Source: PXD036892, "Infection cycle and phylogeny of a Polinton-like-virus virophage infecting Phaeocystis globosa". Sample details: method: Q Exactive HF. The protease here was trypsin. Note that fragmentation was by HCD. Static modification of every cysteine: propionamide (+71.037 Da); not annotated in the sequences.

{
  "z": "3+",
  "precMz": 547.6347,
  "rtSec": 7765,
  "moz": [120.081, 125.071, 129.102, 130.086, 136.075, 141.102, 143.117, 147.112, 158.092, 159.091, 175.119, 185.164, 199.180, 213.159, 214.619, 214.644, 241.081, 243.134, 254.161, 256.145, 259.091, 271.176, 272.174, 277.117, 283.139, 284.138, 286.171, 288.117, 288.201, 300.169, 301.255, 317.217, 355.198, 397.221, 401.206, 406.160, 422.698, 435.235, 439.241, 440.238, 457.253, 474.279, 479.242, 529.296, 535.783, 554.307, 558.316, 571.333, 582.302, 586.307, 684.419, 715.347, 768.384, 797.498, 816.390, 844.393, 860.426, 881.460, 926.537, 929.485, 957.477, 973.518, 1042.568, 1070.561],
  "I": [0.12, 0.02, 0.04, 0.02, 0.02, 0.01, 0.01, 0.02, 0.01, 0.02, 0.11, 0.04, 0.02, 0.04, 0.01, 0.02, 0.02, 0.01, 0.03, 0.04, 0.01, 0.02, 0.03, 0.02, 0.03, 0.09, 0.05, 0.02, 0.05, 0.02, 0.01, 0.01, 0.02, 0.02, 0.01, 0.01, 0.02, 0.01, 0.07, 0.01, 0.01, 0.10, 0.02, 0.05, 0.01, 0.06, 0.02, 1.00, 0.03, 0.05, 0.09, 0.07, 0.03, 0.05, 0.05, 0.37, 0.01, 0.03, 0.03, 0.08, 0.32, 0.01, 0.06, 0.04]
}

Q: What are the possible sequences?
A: RPGQFEELIPWIR (0.99)

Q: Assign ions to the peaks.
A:
| m/z | ion |
|---|---|
| 120.08 | imm(F) |
| 158.09 | y1-NH3+ |
| 159.09 | imm(W) |
| 175.12 | y1+ |
| 241.08 | internal-EE-H2O |
| 243.13 | internal-EL |
| 254.16 | b2+ |
| 256.15 | internal-PW-CO |
| 259.09 | internal-EE |
| 271.18 | y2-NH3+ |
| 272.17 | internal-WI-CO |
| 277.12 | internal-FE |
| 283.14 | internal-PGQ |
| 284.14 | internal-PW |
| 286.17 | y4++ |
| 288.20 | y2+ |
| 300.17 | internal-WI |
| 397.22 | internal-IPW |
| 406.16 | internal-FEE |
| 422.70 | b7++ |
| 439.24 | b4+ |
| 457.25 | y3-NH3+ |
| 474.28 | y3+ |
| 479.24 | b8++ |
| 535.78 | b9++ |
| 554.31 | y4-NH3+ |
| 558.32 | a5+ |
| 571.33 | y4+ |
| 586.31 | b5+ |
| 684.42 | y5+ |
| 715.35 | b6+ |
| 797.50 | y6+ |
| 844.39 | b7+ |
| 926.54 | y7+ |
| 929.49 | a8+ |
| 957.48 | b8+ |
| 1042.57 | a9+ |
| 1070.56 | b9+ |

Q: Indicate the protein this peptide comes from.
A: Pyruvate kinase (PANT1444_LOCUS11186, A0A7S0ENP3, Phaeocystis antarctica), residues 122 to 134.

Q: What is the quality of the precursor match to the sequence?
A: Against the calculated m/z of 547.6351, the error is -0.7 ppm.